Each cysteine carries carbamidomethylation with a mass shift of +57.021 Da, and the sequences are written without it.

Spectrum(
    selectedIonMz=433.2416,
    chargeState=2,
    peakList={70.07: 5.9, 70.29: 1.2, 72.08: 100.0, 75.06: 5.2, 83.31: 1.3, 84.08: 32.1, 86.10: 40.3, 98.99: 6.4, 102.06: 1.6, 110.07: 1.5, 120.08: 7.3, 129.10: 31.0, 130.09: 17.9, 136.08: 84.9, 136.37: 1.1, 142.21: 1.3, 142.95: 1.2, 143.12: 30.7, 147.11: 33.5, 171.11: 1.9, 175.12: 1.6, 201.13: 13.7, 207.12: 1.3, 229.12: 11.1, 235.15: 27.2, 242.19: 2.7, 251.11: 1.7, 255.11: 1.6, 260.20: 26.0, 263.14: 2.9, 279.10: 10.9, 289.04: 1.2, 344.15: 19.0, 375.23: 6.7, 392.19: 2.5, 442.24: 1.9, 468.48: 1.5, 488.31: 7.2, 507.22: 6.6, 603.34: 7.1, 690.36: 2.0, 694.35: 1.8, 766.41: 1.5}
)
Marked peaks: 72.08: immonium V, 84.08: immonium K-17, 86.10: immonium L/I, 129.10: y1-18, 130.09: y1-17, 136.08: immonium Y, 147.11: y1, 201.13: int(N[+0.9840]L-28), 229.12: int(N[+0.9840]L), 235.15: a2, 242.19: y2-18, 260.20: y2, 263.14: b2, 344.15: int(N[+0.9840]LD), 375.23: y3, 488.31: y4, 603.34: y5
Peptide candidates: {"YVN[+0.9840]LDIK": 0.99}
PTMs: deamidation on N3
Elemental formula: C40H64N8O13
Monoisotopic mass: 864.4593 Da
Precursor mass error: +10.8 ppm
Explained intensity: 82%
Neutral mass: 864.469 Da
Order not shown by the fragments: Y1-V2

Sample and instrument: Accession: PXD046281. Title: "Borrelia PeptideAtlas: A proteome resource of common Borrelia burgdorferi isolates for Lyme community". Species sampled: Borreliella burgdorferi. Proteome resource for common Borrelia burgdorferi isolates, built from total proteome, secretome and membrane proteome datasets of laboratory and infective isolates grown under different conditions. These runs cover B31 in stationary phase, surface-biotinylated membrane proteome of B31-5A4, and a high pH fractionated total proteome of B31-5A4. The sample: strain: B31; time: stationary phase; method: Q Exactive.